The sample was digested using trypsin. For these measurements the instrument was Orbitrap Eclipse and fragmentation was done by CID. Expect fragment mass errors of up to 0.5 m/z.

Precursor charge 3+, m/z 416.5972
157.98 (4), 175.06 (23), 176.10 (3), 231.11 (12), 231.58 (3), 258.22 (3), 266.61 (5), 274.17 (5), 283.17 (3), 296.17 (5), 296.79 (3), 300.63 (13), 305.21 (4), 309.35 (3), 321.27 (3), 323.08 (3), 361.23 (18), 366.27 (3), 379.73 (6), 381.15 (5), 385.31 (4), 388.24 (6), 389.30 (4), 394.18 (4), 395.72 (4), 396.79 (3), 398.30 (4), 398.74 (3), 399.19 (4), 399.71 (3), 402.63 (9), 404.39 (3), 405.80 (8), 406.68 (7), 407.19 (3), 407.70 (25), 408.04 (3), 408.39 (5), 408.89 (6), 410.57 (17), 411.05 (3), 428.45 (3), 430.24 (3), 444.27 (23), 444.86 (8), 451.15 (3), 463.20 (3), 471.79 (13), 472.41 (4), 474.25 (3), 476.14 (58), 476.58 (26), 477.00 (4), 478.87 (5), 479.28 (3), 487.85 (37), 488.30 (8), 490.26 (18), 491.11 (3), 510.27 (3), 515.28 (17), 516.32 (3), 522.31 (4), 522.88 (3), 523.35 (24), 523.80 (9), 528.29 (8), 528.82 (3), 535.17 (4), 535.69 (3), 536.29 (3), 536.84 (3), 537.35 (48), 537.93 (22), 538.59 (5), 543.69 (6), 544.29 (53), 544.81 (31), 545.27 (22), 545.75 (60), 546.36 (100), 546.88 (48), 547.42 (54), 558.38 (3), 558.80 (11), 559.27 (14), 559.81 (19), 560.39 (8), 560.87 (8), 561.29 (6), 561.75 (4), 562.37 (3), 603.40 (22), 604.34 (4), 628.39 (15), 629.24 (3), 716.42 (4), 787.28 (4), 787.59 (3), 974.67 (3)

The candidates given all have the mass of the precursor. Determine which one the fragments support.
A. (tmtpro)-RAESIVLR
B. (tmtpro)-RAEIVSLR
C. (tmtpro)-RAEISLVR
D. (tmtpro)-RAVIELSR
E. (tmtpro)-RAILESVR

Candidate E. Matched b and y ions: 7 for A, 9 for B, 12 for C, 8 for D and 16 for E.

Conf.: probable, 90%
Other candidates: (tmtpro)-RALLESVR, unlikely, 10%
Annotated peaks, taking the likeliest candidate:
- y1, 175.06
- b1 2+, 231.11
- y2, 274.17
- y3, 361.23
- precursor-H2O 3+, 410.57
- b5 2+, 444.27
- b6 2+, 487.85
- y4, 490.26
- y4 iso1, 491.11
- b2-NH3, 515.28
- b2-NH3 iso1, 516.32
- b7-H2O 2+, 528.29
- b7 2+, 537.35
- y5, 603.40
- y5 iso1, 604.34
- b3-NH3, 628.39
- b3-NH3 iso1, 629.24
- y6, 716.42
- y7, 787.59
- b6, 974.67